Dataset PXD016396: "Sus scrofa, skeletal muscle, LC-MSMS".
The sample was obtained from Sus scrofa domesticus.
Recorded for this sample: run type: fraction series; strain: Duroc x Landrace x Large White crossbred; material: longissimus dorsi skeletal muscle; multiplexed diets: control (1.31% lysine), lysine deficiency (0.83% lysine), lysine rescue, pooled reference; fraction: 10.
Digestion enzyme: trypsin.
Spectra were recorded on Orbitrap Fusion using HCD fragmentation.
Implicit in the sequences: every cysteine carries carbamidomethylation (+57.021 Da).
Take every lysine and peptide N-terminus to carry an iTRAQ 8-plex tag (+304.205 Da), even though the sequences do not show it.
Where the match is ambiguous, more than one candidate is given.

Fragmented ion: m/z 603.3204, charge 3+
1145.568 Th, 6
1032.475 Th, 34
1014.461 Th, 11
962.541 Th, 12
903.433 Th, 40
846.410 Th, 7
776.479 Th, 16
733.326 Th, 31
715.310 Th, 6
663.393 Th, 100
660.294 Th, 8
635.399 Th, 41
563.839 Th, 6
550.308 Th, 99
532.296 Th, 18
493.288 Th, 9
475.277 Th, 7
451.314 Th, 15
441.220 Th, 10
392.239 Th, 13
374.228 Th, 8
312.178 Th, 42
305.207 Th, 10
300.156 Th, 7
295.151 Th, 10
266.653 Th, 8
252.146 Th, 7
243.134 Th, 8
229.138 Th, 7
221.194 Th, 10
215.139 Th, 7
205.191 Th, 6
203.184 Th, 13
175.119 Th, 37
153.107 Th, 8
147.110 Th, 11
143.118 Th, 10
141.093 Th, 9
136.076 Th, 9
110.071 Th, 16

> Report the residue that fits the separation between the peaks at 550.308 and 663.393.
The observed gap, 113.085, agrees with the residue mass of leucine or isoleucine (L/I), 113.084.

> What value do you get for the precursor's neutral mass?
The value is 1806.939 Da, the product of (m/z − 1.00728) and 3.

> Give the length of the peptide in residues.
A total of 13 residues.

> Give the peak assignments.
y1 +R 175.12 | y2 +H 312.18 | y3 +E 441.22 | y5 +EY 733.33 | y6 +L 846.41 | y7 +G 903.43 | y8 +E 1032.48 | y9 +I 1145.57 | b1 +S 392.24 | b2 +T 493.29 | b3 +G 550.31 | b4 +L 663.39 | b5 +I 776.48 | b7 +EG 962.54 | y2-NH3 295.15 | y5-H2O 715.31 | y8-H2O 1014.46 | b2-H2O 475.28 | b3-H2O 532.30 | a4 635.40 | internal-IE-CO 215.14 | internal-IE 243.13 | internal-IEG 300.16 | imm. H 110.07 | imm. Y 136.08

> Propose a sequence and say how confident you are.
  STGLIEGLEYEHR (confident)